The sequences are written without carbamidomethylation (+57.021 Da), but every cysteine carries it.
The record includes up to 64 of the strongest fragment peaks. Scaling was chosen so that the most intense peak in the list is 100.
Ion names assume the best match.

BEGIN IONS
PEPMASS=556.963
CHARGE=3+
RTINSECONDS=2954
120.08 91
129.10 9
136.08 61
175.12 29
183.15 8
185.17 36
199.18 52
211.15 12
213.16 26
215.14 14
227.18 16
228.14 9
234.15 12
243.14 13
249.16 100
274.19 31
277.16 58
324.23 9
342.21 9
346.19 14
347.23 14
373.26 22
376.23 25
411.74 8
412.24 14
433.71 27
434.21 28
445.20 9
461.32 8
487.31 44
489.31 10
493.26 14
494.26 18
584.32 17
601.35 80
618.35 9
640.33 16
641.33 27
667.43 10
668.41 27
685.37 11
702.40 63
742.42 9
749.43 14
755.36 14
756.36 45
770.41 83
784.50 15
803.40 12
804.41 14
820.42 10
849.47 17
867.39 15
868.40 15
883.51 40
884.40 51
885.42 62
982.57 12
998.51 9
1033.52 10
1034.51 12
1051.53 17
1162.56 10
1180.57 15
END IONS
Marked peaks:
y1 +R: 175.12
y2 +V: 274.19
y3 +V: 373.26
y4 +N: 487.31
y5 +N: 601.35
y6 +T: 702.40
y7 +F: 849.47
y9 +SD: 1051.53
y10 +E: 1180.57
b2 +YI: 277.16
b3 +V: 376.23
b4 +L: 489.31
b5 +E: 618.35
b7 +SD: 820.42
y5-17: 584.32
y6-17: 685.37
y9-18: 1033.52
y9-17: 1034.51
y10-18: 1162.56
a2: 249.16
a4: 461.32
int IV-28: 185.17
int IV: 213.16
int LE-28: 215.14
int LE: 243.14
int VLE: 342.21
int LESD: 445.20
immonium F: 120.08
immonium Y: 136.08
Likeliest peptide: YIVLESDFTNNVVR 0.99
PTMs: none; Protein's organism: Homo sapiens; Measured neutral mass: 1667.867 Da; Stretches of unproven order: Y1-I2, S6-D7

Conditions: This one is from Homo sapiens. For digestion, trypsin was used. The method of fragmentation was HCD.